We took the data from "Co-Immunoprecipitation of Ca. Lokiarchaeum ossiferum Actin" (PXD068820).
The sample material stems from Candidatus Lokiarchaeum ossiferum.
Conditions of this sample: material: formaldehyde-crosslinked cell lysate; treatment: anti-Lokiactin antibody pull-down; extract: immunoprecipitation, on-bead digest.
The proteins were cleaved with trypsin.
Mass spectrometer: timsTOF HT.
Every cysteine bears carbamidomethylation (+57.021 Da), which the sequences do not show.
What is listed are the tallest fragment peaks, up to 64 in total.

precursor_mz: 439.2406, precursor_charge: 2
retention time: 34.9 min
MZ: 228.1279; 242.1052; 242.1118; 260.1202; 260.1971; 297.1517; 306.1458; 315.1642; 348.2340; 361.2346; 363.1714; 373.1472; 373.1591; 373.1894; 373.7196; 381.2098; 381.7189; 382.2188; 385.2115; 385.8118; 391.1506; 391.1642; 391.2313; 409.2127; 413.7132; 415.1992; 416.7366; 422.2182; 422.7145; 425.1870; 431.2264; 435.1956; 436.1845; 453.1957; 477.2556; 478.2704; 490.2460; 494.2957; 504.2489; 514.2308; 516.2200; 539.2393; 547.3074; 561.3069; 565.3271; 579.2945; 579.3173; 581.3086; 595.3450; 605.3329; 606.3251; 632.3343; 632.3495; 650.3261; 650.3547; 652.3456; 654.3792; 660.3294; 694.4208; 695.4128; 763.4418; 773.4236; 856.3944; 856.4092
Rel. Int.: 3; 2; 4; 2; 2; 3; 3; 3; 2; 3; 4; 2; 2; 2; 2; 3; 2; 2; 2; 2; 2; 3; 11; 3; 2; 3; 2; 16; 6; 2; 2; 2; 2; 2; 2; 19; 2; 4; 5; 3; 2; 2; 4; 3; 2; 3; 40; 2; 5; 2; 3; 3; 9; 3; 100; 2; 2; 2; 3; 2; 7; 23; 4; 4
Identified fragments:
260.1971 → y2 +LK
478.2704 → y4 +SM
579.3173 → y5 +T
650.3547 → y6 +A
763.4418 → y7 +L
382.2188 → y7 2+
561.3069 → y5-H2O
632.3495 → y6-H2O
391.1642 → int. ATSM
Best hit: NLATSMLK
Confidence: 99%
Lower-ranked matches: n/a
Precursor error: -8.2 ppm
Share of listed intensity explained: 49%
Protein: Gelsolin-like domain-containing protein (NEF87_002567, A0ABY6HV93)
Protein's organism: Candidatus Lokiarchaeum